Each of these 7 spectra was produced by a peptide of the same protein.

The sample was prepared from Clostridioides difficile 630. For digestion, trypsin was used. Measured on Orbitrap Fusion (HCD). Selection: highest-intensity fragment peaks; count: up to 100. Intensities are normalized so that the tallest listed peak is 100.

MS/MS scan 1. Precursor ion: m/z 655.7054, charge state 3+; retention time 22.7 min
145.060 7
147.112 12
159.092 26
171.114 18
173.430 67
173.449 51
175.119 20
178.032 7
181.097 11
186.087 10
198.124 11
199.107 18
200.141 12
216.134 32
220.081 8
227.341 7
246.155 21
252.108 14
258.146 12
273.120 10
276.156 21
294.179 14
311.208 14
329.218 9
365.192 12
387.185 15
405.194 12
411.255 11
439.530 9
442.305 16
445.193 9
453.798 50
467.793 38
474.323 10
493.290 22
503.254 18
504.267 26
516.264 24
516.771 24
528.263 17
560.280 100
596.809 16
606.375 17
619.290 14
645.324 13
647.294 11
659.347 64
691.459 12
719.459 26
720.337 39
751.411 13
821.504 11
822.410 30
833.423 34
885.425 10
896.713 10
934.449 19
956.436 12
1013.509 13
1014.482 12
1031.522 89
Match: SKLIKHNIPTITDVEEK
Estimated probability: 99%
Peak assignments:
  147.112 y(1)
  276.156 y(2)
  405.194 y(3)
  504.267 y(4)
  619.290 y(5)
  720.337 y(6)
  833.423 y(7)
  1031.522 y(9)
  516.264 y(9)^2
  216.134 b(2)
  329.218 b(3)
  442.305 b(4)
  821.504 b(7)
  411.255 b(7)^2
  467.793 b(8)^2
  258.146 y(2)-H2O
  387.185 y(3)-H2O
  1013.509 y(9)-H2O
  1014.482 y(9)-NH3
  198.124 b(2)-H2O
  199.107 b(2)-NH3
  311.208 b(3)-H2O
  365.192 int. HNI
  445.193 int. TDVE
  493.290 int. IKHN
  528.263 int. PTITD

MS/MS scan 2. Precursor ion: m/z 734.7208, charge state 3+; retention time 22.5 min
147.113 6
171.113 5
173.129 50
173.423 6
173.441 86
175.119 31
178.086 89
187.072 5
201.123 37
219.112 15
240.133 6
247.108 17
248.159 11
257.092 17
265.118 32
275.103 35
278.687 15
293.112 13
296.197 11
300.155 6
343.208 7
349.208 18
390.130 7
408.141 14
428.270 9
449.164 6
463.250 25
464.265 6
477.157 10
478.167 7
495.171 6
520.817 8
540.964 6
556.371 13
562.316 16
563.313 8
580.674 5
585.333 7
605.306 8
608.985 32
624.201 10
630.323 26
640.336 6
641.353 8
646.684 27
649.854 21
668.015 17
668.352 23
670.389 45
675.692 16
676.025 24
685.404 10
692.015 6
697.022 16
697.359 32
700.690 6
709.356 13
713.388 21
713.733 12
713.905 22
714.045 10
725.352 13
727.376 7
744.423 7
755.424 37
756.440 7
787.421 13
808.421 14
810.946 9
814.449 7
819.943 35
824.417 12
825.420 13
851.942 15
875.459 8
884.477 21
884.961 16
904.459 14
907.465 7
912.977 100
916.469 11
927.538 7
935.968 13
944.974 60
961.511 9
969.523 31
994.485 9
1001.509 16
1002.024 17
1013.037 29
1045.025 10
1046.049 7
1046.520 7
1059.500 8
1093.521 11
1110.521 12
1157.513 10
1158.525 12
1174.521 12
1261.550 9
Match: LSLGEEM(+15.99)KEEIIEEKPRR
Estimated probability: 99%
Peak assignments:
  175.119 y(1)
  428.270 y(3)
  556.371 y(4)
  278.687 y(4)^2
  685.404 y(5)
  343.208 y(5)^2
  814.449 y(6)
  927.538 y(7)
  464.265 y(7)^2
  520.817 y(8)^2
  585.333 y(9)^2
  649.854 y(10)^2
  713.905 y(11)^2
  787.421 y(12)^2
  851.942 y(13)^2
  916.469 y(14)^2
  944.974 y(15)^2
  1001.509 y(16)^2
  668.015 y(16)^3
  1045.025 y(17)^2
  697.022 y(17)^3
  201.123 b(2)
  904.459 b(8)
  641.353 y(10)-NH3^2
  755.424 y(12)-CH4SO^2
  819.943 y(13)-CH4SO^2
  907.465 y(14)-H2O^2
  912.977 y(15)-CH4SO^2
  935.968 y(15)-H2O^2
  1013.037 y(17)-CH4SO^2
  296.197 b(3)-H2O
  173.129 a(2)
  713.388 p-CH4SO^3
  300.155 int. LGE
  668.352 y(16)^3 isotope
  697.359 y(17)^3 isotope

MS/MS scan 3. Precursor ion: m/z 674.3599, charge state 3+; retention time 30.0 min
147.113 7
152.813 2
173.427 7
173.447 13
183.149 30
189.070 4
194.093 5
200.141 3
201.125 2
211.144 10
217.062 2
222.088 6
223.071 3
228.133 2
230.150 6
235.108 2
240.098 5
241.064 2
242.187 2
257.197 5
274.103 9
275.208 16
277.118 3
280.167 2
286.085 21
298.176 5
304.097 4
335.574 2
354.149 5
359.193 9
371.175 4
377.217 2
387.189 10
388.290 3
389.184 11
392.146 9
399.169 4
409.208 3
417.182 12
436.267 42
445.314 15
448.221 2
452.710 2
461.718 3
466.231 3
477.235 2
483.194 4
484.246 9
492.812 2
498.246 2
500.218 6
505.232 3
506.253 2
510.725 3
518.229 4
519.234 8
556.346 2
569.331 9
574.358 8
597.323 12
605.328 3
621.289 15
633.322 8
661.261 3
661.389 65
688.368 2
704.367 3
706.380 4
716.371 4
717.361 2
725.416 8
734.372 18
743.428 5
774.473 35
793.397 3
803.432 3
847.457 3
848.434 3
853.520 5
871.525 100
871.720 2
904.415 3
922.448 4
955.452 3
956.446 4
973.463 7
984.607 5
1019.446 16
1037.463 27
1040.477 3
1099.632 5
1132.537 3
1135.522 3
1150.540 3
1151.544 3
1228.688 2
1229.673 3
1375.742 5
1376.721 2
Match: (+42.01)-M(+15.99)NITKFEDLPISEGIKK
Estimated probability: 99%
Peak assignments:
  147.113 y(1)
  275.208 y(2)
  388.290 y(3)
  445.314 y(4)
  574.358 y(5)
  661.389 y(6)
  774.473 y(7)
  871.525 y(8)
  436.267 y(8)^2
  984.607 y(9)
  492.812 y(9)^2
  1099.632 y(10)
  1228.688 y(11)
  1375.742 y(12)
  688.368 y(12)^2
  304.097 b(2)
  417.182 b(3)
  518.229 b(4)
  793.397 b(6)
  922.448 b(7)
  461.718 b(7)^2
  1037.463 b(8)
  519.234 b(8)^2
  1150.540 b(9)
  257.197 y(2)-H2O
  556.346 y(5)-H2O
  853.520 y(8)-H2O
  743.428 y(13)-H2O^2
  240.098 b(2)-CH4SO
  286.085 b(2)-H2O
  399.169 b(3)-H2O
  500.218 b(4)-H2O
  904.415 b(7)-H2O
  452.710 b(7)-H2O^2
  973.463 b(8)-CH4SO
  1019.446 b(8)-H2O
  510.725 b(8)-NH3^2
  1132.537 b(9)-H2O
  389.184 a(3)
  183.149 int. LP-CO
  200.141 int. NI-CO
  201.125 int. IS
  211.144 int. LP
  228.133 int. NI
  230.150 int. TK
  242.187 int. IK
  274.103 int. SEG
  277.118 int. FE
  280.167 int. PIS-H2O
  298.176 int. PIS
  377.217 int. TKF
  387.189 int. ISEG
  392.146 int. FED
  505.232 int. FEDL
  597.323 int. PISEGI
  1151.544 b(9) isotope

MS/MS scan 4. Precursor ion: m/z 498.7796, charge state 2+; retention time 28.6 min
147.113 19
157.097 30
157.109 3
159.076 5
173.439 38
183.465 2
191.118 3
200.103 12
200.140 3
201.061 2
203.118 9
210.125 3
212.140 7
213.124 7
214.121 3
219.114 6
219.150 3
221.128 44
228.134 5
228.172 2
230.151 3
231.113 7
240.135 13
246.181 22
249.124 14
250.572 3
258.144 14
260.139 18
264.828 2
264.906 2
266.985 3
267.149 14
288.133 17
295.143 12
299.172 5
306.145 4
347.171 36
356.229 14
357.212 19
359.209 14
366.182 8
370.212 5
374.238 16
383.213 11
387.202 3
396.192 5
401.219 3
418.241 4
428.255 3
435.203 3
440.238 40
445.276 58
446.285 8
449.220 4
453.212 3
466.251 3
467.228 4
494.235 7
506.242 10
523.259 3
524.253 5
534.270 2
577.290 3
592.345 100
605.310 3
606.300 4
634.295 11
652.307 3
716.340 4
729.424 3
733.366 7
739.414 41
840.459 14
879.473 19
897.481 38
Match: VGTFFAQVK
Estimated probability: 99%
Peak assignments:
  147.113 y(1)
  246.181 y(2)
  374.238 y(3)
  445.276 y(4)
  592.345 y(5)
  739.414 y(6)
  370.212 y(6)^2
  840.459 y(7)
  897.481 y(8)
  157.097 b(2)
  258.144 b(3)
  228.172 y(2)-H2O
  356.229 y(3)-H2O
  357.212 y(3)-NH3
  879.473 y(8)-H2O
  440.238 y(8)-H2O^2
  240.135 b(3)-H2O
  387.202 b(4)-H2O
  534.270 b(5)-H2O
  605.310 b(6)-H2O
  733.366 b(7)-H2O
  230.151 a(3)
  159.076 int. GT
  191.118 int. FA-CO
  200.103 int. AQ
  200.140 int. QV-CO
  219.114 int. FA
  221.128 int. TF-CO
  228.134 int. QV
  231.113 int. TF-H2O
  249.124 int. TF
  267.149 int. FF-CO
  288.133 int. GTF-H2O
  295.143 int. FF
  299.172 int. AQV
  306.145 int. GTF
  347.171 int. FAQ
  366.182 int. FFA
  396.192 int. TFF
  453.212 int. GTFF
  467.228 int. TFFA

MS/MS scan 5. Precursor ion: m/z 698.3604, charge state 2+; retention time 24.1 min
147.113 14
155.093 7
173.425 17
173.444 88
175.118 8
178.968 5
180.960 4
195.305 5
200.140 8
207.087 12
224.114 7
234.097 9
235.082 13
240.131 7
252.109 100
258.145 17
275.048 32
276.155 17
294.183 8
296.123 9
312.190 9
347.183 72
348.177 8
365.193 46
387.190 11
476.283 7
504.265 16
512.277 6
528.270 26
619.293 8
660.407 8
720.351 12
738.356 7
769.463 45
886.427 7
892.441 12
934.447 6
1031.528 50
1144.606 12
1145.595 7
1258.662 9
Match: HNIPTITDVEEK
Estimated probability: 99%
Peak assignments:
  147.113 y(1)
  276.155 y(2)
  504.265 y(4)
  619.293 y(5)
  1031.528 y(9)
  1144.606 y(10)
  1258.662 y(11)
  252.109 b(2)
  365.193 b(3)
  892.441 b(8)
  258.145 y(2)-H2O
  387.190 y(3)-H2O
  234.097 b(2)-H2O
  235.082 b(2)-NH3
  347.183 b(3)-H2O
  224.114 a(2)
  294.183 int. IPT-H2O
  312.190 int. IPT
  528.270 int. PTITD

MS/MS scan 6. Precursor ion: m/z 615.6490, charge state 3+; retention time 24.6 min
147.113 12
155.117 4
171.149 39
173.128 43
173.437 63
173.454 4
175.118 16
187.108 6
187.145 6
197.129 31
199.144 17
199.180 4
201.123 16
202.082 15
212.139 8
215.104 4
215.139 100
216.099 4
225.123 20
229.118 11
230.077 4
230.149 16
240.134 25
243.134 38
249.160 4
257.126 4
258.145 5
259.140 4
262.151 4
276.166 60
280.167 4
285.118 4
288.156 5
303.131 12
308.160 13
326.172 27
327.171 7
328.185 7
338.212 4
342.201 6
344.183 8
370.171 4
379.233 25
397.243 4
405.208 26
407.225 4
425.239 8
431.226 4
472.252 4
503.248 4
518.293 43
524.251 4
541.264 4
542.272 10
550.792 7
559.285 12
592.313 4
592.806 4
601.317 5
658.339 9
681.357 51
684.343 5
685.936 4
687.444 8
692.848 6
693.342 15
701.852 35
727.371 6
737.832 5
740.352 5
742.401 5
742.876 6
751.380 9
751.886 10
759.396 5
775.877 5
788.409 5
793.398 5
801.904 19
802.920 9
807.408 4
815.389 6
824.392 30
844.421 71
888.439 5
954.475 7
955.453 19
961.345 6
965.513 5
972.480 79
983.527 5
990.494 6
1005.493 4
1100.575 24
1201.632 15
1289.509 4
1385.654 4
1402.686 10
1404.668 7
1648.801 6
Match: ELTVSNTKQYYIETR
Estimated probability: 99%
Peak assignments:
  175.118 y(1)
  276.166 y(2)
  405.208 y(3)
  518.293 y(4)
  681.357 y(5)
  844.421 y(6)
  972.480 y(7)
  1100.575 y(8)
  550.792 y(8)^2
  1201.632 y(9)
  601.317 y(9)^2
  658.339 y(10)^2
  1402.686 y(11)
  701.852 y(11)^2
  751.380 y(12)^2
  801.904 y(13)^2
  243.134 b(2)
  344.183 b(3)
  259.140 y(2)-NH3
  954.475 y(7)-H2O
  955.453 y(7)-NH3
  542.272 y(8)-NH3^2
  592.313 y(9)-H2O^2
  592.806 y(9)-NH3^2
  1385.654 y(11)-NH3
  692.848 y(11)-H2O^2
  693.342 y(11)-NH3^2
  742.876 y(12)-NH3^2
  793.398 y(13)-NH3^2
  225.123 b(2)-H2O
  326.172 b(3)-H2O
  425.239 b(4)-H2O
  727.371 b(7)-H2O
  983.527 b(9)-H2O
  215.139 a(2)
  173.128 int. TV-CO
  187.108 int. VS
  201.123 int. TV
  202.082 int. SN
  212.139 int. TK-H2O
  216.099 int. NT
  230.149 int. TK
  285.118 int. SNT-H2O
  288.156 int. TVS
  303.131 int. SNT
  431.226 int. SNTK
  472.252 int. NTKQ
  751.886 y(12)^2 isotope

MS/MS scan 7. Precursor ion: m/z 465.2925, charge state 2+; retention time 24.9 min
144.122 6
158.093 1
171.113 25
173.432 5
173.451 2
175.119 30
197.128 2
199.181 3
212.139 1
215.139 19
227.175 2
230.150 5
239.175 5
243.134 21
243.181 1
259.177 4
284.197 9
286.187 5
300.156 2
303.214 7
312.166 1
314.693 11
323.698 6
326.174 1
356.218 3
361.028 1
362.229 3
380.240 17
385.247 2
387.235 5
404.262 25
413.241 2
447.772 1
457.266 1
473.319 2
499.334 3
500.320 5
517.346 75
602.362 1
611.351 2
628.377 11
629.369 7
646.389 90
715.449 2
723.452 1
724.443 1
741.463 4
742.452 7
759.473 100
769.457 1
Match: GILELTKR
Estimated probability: 99%
Peak assignments:
  175.119 y(1)
  303.214 y(2)
  404.262 y(3)
  517.346 y(4)
  259.177 y(4)^2
  646.389 y(5)
  323.698 y(5)^2
  759.473 y(6)
  380.240 y(6)^2
  171.113 b(2)
  284.197 b(3)
  413.241 b(4)
  158.093 y(1)-NH3
  286.187 y(2)-NH3
  387.235 y(3)-NH3
  499.334 y(4)-H2O
  500.320 y(4)-NH3
  628.377 y(5)-H2O
  314.693 y(5)-H2O^2
  741.463 y(6)-H2O
  742.452 y(6)-NH3
  385.247 a(4)
  197.128 int. LT-H2O
  199.181 int. IL-CO
  212.139 int. TK-H2O
  215.139 int. LT
  227.175 int. IL
  230.150 int. TK
  243.134 int. LE
  356.218 int. ILE
  457.266 int. LELT

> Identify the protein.
ATP-dependent RNA helicase CshA (CD630_07610, Q189V7).

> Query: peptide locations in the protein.
MNITKFEDLPISEGIKK (1-17), GILELTKR (191-198), ELTVSNTKQYYIETR (212-226), SKLIKHNIPTITDVEEK (364-380), HNIPTITDVEEK (369-380), VGTFFAQVK (382-390), LSLGEEMKEEIIEEKPRR (426-443).

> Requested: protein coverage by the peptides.
In residues: 84 of 537, or 16%.